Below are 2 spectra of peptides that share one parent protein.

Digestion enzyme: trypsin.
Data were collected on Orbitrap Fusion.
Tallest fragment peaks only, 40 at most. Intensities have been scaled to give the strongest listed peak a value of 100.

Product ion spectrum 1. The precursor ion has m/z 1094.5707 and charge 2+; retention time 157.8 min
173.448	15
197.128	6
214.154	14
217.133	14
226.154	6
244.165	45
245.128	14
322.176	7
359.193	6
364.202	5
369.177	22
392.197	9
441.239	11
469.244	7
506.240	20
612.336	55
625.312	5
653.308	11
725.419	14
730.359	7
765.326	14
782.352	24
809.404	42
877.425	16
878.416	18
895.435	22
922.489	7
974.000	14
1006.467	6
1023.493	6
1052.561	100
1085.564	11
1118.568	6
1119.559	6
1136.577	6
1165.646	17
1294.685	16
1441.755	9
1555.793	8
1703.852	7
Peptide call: QLPFFNFEIPTELPGVDPK, firm, 99%
Ions assigned: 214.154 a2, 217.133 internal PF-28, 226.154 y2-18, 244.165 y2, 245.128 internal PF, 322.176 b3-17, 359.193 y3, 369.177 internal PGVD, 392.197 internal PFF, 469.244 b4-17, 506.240 internal PFFN, 612.336 y6, 653.308 internal PFFNF, 725.419 y7, 730.359 b6-17, 782.352 internal PFFNFE, 877.425 b7-17, 974.000 y17^2, 1006.467 b8-17, 1023.493 b8, 1052.561 y10, 1085.564 precursor-18^2, 1118.568 b9-18, 1119.559 b9-17, 1136.577 b9, 1165.646 y11, 1294.685 y12, 1441.755 y13, 1555.793 y14

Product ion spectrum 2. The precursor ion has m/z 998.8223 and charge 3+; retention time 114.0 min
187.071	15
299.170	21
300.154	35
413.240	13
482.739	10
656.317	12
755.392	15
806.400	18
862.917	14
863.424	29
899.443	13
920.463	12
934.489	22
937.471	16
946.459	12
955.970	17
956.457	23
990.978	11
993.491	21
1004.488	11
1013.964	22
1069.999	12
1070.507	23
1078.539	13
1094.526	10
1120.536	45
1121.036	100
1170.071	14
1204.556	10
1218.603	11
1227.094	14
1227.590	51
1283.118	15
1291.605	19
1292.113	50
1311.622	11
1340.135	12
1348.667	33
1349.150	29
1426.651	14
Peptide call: DALLENVTLDADGKIDFDDKSVTENTR, firm, 99%
Ions assigned: 187.071 b2, 300.154 b3, 413.240 b4, 656.317 b6, 755.392 b7, 806.400 y7, 862.917 y15^2, 934.489 y8, 955.970 y17^2, 1069.999 y19^2, 1070.507 y19^2 13C, 1120.536 y20^2, 1121.036 y20^2 13C, 1170.071 y21^2, 1218.603 y22-17^2, 1227.094 y22^2, 1283.118 y23-17^2, 1291.605 y23^2, 1292.113 y23^2 13C, 1311.622 y11, 1426.651 y12

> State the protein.
Phosphoenolpyruvate carboxykinase (ATP) (pckA, C0D045, [Clostridium] asparagiforme).

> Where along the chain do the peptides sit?
DALLENVTLDADGKIDFDDKSVTENTR (301-327), QLPFFNFEIPTELPGVDPK (468-486).

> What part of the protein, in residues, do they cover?
46 of 534 residues; coverage 9%.